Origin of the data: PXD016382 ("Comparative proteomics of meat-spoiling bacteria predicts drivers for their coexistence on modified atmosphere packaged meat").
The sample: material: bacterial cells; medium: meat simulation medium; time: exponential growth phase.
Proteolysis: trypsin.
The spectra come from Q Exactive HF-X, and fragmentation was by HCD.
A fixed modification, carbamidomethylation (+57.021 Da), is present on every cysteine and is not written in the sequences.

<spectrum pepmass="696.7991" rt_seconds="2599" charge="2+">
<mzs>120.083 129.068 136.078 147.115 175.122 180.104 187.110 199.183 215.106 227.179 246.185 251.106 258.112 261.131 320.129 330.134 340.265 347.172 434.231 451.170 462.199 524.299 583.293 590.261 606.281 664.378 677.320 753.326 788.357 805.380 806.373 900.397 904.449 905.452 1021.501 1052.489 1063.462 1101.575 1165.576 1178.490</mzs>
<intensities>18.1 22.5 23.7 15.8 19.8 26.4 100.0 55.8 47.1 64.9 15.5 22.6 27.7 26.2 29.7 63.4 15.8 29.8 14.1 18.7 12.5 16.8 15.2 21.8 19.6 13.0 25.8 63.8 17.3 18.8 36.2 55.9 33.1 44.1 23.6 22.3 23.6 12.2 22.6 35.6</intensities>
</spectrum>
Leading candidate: DVDYFYQDGDR (confidence 0.99)
PTMs: none; Calculated monoisotopic mass: 1391.5630 Da; Share of listed intensity explained: 43%; From protein: ABC transporter ATP-binding protein (yclH, A0A1D2LP82); Position in protein: 8-18; Organism: Brochothrix thermosphacta; Neutral mass: 1391.584 Da; Order taken from the database: D1-V2, G9-D10
Identified fragments: 175.12 = y1, 347.17 = y3, 462.20 = y4, 590.26 = y5, 753.33 = y6, 900.40 = y7, 1063.46 = y8, 1178.49 = y9, 215.11 = b2, 330.13 = b3, 187.11 = a2, 120.08 = imm F, 136.08 = imm Y
Probable second peptide in the scan: ILLM(+15.99)VQAGDATDK, charge 2, m/z 695.88; its peaks: 147.12 = y1, 227.18 = b2, 340.27 = b3, 434.23 = y4, 606.28 = y6, 677.32 = y7, 805.38 = y8, 904.45 = y9